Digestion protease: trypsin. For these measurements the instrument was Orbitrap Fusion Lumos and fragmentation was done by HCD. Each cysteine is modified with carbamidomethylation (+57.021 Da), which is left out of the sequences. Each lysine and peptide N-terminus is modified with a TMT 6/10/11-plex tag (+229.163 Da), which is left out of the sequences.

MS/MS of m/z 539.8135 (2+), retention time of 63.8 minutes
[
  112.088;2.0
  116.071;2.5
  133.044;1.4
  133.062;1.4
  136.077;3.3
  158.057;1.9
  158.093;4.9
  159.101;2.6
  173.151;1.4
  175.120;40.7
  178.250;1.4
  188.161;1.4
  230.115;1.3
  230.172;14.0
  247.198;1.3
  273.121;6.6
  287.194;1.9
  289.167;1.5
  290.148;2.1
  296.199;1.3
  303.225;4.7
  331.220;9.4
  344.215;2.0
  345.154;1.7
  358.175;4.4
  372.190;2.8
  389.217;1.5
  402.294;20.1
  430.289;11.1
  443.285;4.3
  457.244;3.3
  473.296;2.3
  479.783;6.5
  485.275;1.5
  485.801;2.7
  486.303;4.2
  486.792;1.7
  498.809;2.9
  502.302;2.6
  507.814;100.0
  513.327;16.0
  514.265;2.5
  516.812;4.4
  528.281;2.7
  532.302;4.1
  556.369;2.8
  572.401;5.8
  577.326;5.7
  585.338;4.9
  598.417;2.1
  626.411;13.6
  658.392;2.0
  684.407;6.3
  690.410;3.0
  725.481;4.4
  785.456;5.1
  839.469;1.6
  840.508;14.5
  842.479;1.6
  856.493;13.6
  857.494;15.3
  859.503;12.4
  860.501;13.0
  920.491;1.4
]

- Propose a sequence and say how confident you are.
  TVM[Oxidation]IVDR
Certainty: 99%
Competing matches: none found

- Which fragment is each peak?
  - precursor-CH4SO++, 507.814
- y(1)+, 175.120
- a(2)+, 402.294
- b(3)-CH4SO+, 513.327
- b(6)-CH4SO+, 840.508
- whole tag, 230.172
- b(4)-CH4SO+, 626.411
- b(2)+, 430.289
- b(1)+, 331.220
- y(2)-NH3+, 273.121
- y(6)-CH4SO+, 684.407
- b(3)+, 577.326
- y(1)-NH3+, 158.093
- y(5)-CH4SO+, 585.338
- a(1)+, 303.225
- b(5)-CH4SO+, 725.481
- b(4)+, 690.410
- y(3)-NH3+, 372.190
- y(4)+, 502.302
- y(2)+, 290.148
- R-NH3 immonium, 112.088
- y(4)-NH3+, 485.275
- y(3)+, 389.217

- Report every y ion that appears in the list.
  y1, y2, y3 and y4.

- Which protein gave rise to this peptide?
  Type I restriction enzyme endonuclease subunit (Dhaf_3955, B8FSI0), residues 316 to 322.

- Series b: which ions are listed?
  b1, b2, b3 and b4.

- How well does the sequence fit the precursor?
  Computed m/z 539.8100, giving +6.4 ppm error.